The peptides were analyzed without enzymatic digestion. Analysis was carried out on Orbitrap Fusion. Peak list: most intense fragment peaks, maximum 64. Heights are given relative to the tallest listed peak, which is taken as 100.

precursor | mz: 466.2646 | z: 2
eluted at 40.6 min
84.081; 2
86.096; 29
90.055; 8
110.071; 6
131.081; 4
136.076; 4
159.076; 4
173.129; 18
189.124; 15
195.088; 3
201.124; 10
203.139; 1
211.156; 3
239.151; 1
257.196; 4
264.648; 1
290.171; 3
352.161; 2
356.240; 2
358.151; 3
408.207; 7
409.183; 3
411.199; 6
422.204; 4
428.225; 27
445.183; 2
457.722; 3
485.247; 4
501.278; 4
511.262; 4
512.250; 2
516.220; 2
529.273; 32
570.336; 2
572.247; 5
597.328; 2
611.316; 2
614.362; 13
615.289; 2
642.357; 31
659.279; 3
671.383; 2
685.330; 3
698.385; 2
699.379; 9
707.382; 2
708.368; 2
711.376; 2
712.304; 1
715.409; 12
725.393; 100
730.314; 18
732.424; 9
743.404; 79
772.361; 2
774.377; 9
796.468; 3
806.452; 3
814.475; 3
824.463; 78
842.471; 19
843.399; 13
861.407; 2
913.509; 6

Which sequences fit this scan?
RVGDTITVA
P(correct): 99%

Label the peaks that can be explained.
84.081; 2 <unknown>
86.096; 29 <imm(L/I)>
90.055; 8 <y1>
110.071; 6 <unknown>
131.081; 4 <unknown>
136.076; 4 <unknown>
159.076; 4 <unknown>
173.129; 18 <int TV-CO>
189.124; 15 <y2>
195.088; 3 <unknown>
201.124; 10 <int TV>
203.139; 1 <unknown>
211.156; 3 <unknown>
239.151; 1 <b2-NH3>
257.196; 4 <unknown>
264.648; 1 <unknown>
290.171; 3 <y3>
352.161; 2 <unknown>
356.240; 2 <unknown>
358.151; 3 <unknown>
408.207; 7 <unknown>
409.183; 3 <unknown>
411.199; 6 <b4-NH3>
422.204; 4 <unknown>
428.225; 27 <b4>
445.183; 2 <unknown>
457.722; 3 <unknown>
485.247; 4 <unknown>
501.278; 4 <a5>
511.262; 4 <b5-H2O>
512.250; 2 <b5-NH3>
516.220; 2 <unknown>
529.273; 32 <b5>
570.336; 2 <unknown>
572.247; 5 <unknown>
597.328; 2 <unknown>
611.316; 2 <unknown>
614.362; 13 <a6>
615.289; 2 <unknown>
642.357; 31 <b6>
659.279; 3 <unknown>
671.383; 2 <unknown>
685.330; 3 <unknown>
698.385; 2 <unknown>
699.379; 9 <unknown>
707.382; 2 <unknown>
708.368; 2 <unknown>
711.376; 2 <unknown>
712.304; 1 <unknown>
715.409; 12 <a7>
725.393; 100 <b7-H2O>
730.314; 18 <unknown>
732.424; 9 <unknown>
743.404; 79 <b7>
772.361; 2 <unknown>
774.377; 9 <unknown>
796.468; 3 <unknown>
806.452; 3 <unknown>
814.475; 3 <a8>
824.463; 78 <b8-H2O>
842.471; 19 <b8>
843.399; 13 <unknown>
861.407; 2 <unknown>
913.509; 6 <unknown>
Probably co-isolated: ASYGHVDIA, 2+, precursor 466.73. Ions: b2 159.076, y2 203.139, b5 516.220, y6 611.316, b6 615.289, b7 730.314, y7 774.377, b8 843.399, y8 861.407